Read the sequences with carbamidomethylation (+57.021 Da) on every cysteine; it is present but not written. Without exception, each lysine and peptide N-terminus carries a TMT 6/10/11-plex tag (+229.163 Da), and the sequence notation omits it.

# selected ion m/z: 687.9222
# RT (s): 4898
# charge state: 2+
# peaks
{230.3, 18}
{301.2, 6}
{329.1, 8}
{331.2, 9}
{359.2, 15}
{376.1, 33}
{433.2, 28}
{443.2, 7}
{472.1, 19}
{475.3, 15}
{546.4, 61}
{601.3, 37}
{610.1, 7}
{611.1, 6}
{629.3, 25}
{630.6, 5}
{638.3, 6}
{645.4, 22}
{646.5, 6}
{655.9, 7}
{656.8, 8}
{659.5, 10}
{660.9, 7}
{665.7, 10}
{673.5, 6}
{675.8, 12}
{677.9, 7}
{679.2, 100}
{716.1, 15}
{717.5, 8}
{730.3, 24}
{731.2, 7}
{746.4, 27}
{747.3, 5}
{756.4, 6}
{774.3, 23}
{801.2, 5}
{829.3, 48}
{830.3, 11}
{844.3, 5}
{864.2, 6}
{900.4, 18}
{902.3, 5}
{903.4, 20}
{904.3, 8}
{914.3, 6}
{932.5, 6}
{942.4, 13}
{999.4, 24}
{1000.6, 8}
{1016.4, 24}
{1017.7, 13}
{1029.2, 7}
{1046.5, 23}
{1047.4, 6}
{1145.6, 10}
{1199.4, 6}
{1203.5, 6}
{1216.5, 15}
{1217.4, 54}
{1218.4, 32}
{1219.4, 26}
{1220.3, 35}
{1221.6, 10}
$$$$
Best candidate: VNGESIIGK (low, 60%) / VNGESLLGK (low, 40%)
Mass alone cannot separate the I and L versions.
Fragment annotation for the first candidate:
- p-H2O++, 679.2
- y3, 546.4
- b6, 829.3
- a4, 601.3
- y1, 376.1
- y2, 433.2
- y5, 746.4
- b4, 629.3
- b8, 999.4
- y8, 1046.5
- a3, 472.1
- y1-NH3, 359.2
- b7, 942.4
- b6 isotope, 830.3
- y4, 659.5
- b1, 329.1
- b8 isotope, 1000.6
- b2, 443.2
- y8 isotope, 1047.4
- a1, 301.2
- y7, 932.5
- y5 isotope, 747.3

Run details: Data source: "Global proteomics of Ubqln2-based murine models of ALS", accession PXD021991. Species listed for the study: Homo sapiens and Mus musculus. Sample details: material: hippocampus; tmt channels: Ubqln2 knockout and wild type littermates mixed; method: TMT10-plex SPS-MS3, Orbitrap Fusion; fraction: 10. The protease used was trypsin. For these spectra the fragmentation method was CID. Fragment tolerance: 0.5 m/z.